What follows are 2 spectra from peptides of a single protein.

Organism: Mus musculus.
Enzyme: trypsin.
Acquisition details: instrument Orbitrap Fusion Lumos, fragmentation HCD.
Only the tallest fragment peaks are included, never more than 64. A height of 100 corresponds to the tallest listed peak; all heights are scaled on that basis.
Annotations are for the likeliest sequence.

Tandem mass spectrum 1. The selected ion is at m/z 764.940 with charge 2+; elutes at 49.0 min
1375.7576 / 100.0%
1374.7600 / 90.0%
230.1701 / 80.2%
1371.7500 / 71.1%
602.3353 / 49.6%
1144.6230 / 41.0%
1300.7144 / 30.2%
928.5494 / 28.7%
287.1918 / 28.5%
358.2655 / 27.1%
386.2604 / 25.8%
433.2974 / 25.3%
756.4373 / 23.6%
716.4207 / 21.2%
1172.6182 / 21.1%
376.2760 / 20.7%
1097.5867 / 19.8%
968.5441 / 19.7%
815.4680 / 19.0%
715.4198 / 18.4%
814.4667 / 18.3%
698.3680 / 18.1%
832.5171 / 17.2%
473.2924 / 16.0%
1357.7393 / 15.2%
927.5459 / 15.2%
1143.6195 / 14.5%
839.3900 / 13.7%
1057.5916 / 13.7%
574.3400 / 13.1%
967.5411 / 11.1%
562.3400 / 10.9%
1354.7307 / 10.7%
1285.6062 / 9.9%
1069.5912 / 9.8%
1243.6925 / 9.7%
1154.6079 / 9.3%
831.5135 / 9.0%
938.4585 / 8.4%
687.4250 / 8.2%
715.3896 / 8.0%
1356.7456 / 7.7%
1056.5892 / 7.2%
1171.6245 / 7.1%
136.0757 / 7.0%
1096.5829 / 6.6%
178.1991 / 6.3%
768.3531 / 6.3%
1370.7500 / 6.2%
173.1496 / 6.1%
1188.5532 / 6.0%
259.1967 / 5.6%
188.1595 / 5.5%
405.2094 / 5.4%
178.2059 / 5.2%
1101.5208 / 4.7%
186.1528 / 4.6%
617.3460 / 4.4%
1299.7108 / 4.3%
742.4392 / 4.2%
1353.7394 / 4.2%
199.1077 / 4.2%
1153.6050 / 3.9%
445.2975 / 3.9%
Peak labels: 376.2760 is y1+ +K(+229.16); 433.2974 is y2+ +G; 562.3400 is y3+ +E; 715.3896 is y4+ +H(+15.99); 814.4667 is y5+ +V; 927.5459 is y6+ +I; 1056.5892 is y7+ +E; 1143.6195 is y8+ +S; 287.1918 is b1+ +(+229.16)-G; 386.2604 is b2+ +V; 473.2924 is b3+ +S; 602.3353 is b4+ +E; 715.4198 is b5+ +I; 967.5411 is b7+ +VH(+15.99); 1096.5829 is b8+ +E; 1153.6050 is b9+ +G; 698.3680 is y4-NH3+; 259.1967 is a1+; 358.2655 is a2+; 445.2975 is a3+; 574.3400 is a4+; 687.4250 is a5+; 230.1701 is cleaved tag; 815.4680 is y5+ M+1
Rank 1: (+229.16)-GVSEIVH(+15.99)EGK(+229.16) (90%)

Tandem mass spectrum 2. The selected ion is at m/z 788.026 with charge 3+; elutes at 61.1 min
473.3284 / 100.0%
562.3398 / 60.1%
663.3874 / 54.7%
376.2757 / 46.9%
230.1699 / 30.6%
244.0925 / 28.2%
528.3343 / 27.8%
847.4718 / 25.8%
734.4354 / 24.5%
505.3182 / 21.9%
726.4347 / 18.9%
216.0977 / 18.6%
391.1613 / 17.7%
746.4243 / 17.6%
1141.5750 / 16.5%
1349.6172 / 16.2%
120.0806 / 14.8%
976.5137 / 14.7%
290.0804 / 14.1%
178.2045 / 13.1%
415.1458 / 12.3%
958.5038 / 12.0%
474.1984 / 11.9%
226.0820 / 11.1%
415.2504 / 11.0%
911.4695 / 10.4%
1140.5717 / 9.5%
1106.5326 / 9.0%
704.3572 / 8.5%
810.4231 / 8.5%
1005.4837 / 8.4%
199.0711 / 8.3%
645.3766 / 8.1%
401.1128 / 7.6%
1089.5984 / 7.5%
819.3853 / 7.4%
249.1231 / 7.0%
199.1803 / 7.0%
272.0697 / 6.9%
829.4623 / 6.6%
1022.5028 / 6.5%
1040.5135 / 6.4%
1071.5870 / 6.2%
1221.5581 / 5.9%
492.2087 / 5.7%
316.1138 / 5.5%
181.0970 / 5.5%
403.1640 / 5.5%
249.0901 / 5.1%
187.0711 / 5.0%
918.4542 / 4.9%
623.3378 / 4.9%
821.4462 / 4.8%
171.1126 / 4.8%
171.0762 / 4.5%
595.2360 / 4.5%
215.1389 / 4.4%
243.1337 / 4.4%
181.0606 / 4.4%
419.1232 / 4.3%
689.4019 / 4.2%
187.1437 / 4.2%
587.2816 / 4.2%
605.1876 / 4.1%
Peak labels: 376.2757 is y1+ +K(+229.16); 505.3182 is y2+ +E; 562.3398 is y3+ +G; 663.3874 is y4+ +T; 810.4231 is y5+ +M(+15.99); 911.4695 is y6+ +T; 1040.5135 is y7+ +E; 244.0925 is b2+ +NE; 391.1613 is b3+ +F; 492.2087 is b4+ +T; 645.3766 is y4-H2O+; 746.4243 is y5-CH4SO+; 847.4718 is y6-CH4SO+; 976.5137 is y7-CH4SO+; 1022.5028 is y7-H2O+; 1089.5984 is y8-CH4SO+; 226.0820 is b2-H2O+; 474.1984 is b4-H2O+; 587.2816 is b5-H2O+; 216.0977 is a2+; 316.1138 is internal-GEE; 401.1128 is internal-EEC(+57.02)-H2O; 403.1640 is internal-C(+57.02)EL; 419.1232 is internal-EEC(+57.02); 120.0806 is imm(F); 230.1699 is cleaved tag
Rank 1: NEFTLGEEC(+57.02)ELETM(+15.99)TGEK(+229.16) (99%)

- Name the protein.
  Fatty acid-binding protein, liver (Fabp1, P12710).

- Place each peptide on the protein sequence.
  GVSEIVHEGK (37-46), NEFTLGEECELETMTGEK (61-78).

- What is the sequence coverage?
  28 of 127 residues; coverage 22%.